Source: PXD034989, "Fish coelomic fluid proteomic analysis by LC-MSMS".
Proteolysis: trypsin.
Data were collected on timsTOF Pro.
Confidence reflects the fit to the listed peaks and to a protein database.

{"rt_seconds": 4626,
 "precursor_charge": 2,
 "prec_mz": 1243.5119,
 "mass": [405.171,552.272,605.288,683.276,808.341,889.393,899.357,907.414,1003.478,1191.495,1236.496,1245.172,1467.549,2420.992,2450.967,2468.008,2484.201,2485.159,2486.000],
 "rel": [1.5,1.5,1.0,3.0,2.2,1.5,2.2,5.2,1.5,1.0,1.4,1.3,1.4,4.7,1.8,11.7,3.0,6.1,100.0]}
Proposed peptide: TSYNLNDVLSEM(+15.99)GM(+15.99)TDMFDDR
Match confidence: fairly high, 90%
Alternatives: n/a
PTMs: oxidation on M12 and oxidation on M14
Calculated mass: 2485.0083 Da
Matched intensity: 77%
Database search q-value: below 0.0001
Protein: Thyroxine-binding globulin (LOC116057263, A0A8D0AXP5)
Position in protein: 296-316
Precursor neutral mass: 2485.009 Da
Residues the ladder does not order: T1-D7, L9-M14, T15-D16, M17-F18, D19-R21
Fragment assignments: 405.171 [y3]; 683.276 [y5]; 808.341 [b7]; 889.393 [b8-H2O]; 899.357 [y7]; 907.414 [b8]; 1003.478 [b9-NH3]; 2486.000 [precursor]